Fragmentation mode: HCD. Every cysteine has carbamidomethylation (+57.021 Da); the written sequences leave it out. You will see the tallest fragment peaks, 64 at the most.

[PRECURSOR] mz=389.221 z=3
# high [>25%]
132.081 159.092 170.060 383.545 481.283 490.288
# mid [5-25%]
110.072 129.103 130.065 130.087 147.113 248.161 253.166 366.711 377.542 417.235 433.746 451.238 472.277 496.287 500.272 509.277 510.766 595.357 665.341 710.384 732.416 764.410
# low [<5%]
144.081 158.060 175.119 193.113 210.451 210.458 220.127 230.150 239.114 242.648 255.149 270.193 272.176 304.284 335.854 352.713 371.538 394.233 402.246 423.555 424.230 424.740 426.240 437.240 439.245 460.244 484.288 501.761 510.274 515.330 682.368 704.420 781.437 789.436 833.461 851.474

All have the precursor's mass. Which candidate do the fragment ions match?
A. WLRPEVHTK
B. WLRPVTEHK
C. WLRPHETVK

Answer: A
Matched b and y ions: 11 for A, 5 for B and 5 for C.

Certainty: 0.99
Explained peaks: y8++ = 490.29, precursor-NH3+++ = 383.55, imm. W = 159.09, y8-H2O++ = 481.28, imm. H = 110.07, y1-H2O = 129.10, y2 = 248.16, y7++ = 433.75, y1 = 147.11, b6-NH3 = 764.41, internal LRPE = 496.29, y1-NH3 = 130.09, y6 = 710.38, b7-NH3++ = 451.24, b5-NH3 = 665.34, b6 = 781.44, y7-H2O++ = 424.74, b8-NH3++ = 501.76, b5 = 682.37, internal LR = 270.19, a2 = 272.18, y3++ = 193.11, y2-H2O = 230.15, y4 = 484.29, internal HT = 239.11, b8++ = 510.27, b3-NH3++ = 220.13, y4++ = 242.65, b3-NH3 = 439.25